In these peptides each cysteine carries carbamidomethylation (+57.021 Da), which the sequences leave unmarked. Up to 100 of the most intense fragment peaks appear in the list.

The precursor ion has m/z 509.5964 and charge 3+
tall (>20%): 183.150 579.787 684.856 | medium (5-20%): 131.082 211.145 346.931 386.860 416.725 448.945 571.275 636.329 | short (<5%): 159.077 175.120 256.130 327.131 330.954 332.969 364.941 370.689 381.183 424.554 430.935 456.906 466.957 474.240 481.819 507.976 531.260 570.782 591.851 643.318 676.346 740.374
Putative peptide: SAPLPNDSQARSGAR
Conf.: 99%
Also possible: nothing close
Formula: C61H103N23O23 | Calculated monoisotopic mass: 1525.7597 Da | Source protein: Phosphatidylinositol 5-phosphate 4-kinase type-2 alpha (PIP4K2A, P48426) | Protein positions: 119-133 | Organism: Homo sapiens | Measured neutral mass: 1525.767 Da | Stretches of unproven order: S1-A2, S8-A14
Matched peaks: 579.79 [y11++]; 684.86 [y13++]; 183.15 [int PL-CO]; 416.73 [y8++]; 636.33 [y12++]; 211.15 [int PL]; 131.08 [a2+]; 571.28 [y11-NH3++]; 531.26 [y10++]; 456.91 [y13+++]; 256.13 [b3+]; 159.08 [b2+]; 474.24 [y9++]; 570.78 [y11-H2O++]; 175.12 [y1+]; 676.35 [y13-NH3++]; 424.55 [y12+++]; 327.13 [int PND]

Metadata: Taxonomy: Homo sapiens. Proteins were subjected to digestion with trypsin. The data were collected using HCD fragmentation.